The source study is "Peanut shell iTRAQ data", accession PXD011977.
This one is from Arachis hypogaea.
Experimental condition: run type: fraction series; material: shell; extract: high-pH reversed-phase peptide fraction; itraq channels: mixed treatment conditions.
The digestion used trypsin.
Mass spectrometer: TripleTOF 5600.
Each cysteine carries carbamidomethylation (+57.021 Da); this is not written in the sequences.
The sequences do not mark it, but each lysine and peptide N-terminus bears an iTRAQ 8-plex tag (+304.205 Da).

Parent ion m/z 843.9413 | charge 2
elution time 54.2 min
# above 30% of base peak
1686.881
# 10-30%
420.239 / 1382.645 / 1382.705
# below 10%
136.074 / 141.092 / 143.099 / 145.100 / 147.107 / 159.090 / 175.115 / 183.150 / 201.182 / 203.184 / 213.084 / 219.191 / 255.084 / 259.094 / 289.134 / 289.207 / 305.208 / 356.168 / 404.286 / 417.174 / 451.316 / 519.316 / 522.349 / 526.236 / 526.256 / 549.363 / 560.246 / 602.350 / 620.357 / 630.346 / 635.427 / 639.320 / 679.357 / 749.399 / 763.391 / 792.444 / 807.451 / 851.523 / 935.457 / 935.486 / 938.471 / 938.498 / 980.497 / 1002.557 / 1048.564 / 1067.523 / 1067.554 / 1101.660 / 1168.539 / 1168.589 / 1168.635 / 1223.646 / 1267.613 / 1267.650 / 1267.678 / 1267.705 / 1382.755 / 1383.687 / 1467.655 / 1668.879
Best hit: DVTEWILGYMR (prob. 99%)
Theoretical neutral mass: 1685.8754 Da; Precursor mass error: -4.3 ppm; Explained intensity: 51%; Backbone bonds with an ion: 7 of 10; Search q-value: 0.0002; From protein: Cytosolic Fe-S cluster assembly factor NBP35 (NBP35, A0A445C0T1); Order taken from the database: G8-R11
Identified fragments:
136.074: Imm-Y
159.090: Imm-W
289.134: y2-NH3
420.239: b1
519.316: b2
526.236: y4
602.350: b3-H2O
620.357: b3
639.320: y5
749.399: b4
935.486: b5
938.498: y7
1048.564: b6
1067.523: y8
1168.589: y9
1267.650: y10
1686.881: precursor